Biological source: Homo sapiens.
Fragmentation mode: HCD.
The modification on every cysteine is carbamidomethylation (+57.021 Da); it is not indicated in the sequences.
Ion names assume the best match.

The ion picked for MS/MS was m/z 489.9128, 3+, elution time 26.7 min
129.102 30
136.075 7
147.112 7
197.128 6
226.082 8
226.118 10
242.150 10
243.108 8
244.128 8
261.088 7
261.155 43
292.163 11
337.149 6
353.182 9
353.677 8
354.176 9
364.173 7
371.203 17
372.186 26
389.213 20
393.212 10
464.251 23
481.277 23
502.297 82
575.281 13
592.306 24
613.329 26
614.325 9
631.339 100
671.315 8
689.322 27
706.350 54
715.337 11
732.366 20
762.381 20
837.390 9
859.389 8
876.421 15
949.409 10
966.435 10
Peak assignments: 147.112 y1, 261.155 y2, 389.213 y3, 502.297 y4, 631.339 y5, 762.381 y6, 876.421 y7, 292.163 b2, 393.212 b3, 464.251 b4, 592.306 b5, 706.350 b6, 353.677 b6²⁺, 837.390 b7, 966.435 b8, 129.102 y1-H2O, 244.128 y2-NH3, 371.203 y3-H2O, 372.186 y3-NH3, 613.329 y5-H2O, 859.389 y7-NH3, 575.281 b5-NH3, 689.322 b6-NH3, 949.409 b8-NH3, 242.150 internal LQ, 243.108 internal QN, 261.088 internal ME, 136.075 Imm-Y
Putative peptide: KYTAQNMELQNK - 99%
Modifications: none; Explained intensity: 83%; From protein: Cyclic AMP-responsive element-binding protein 3 (CREB3, O43889); Species: Homo sapiens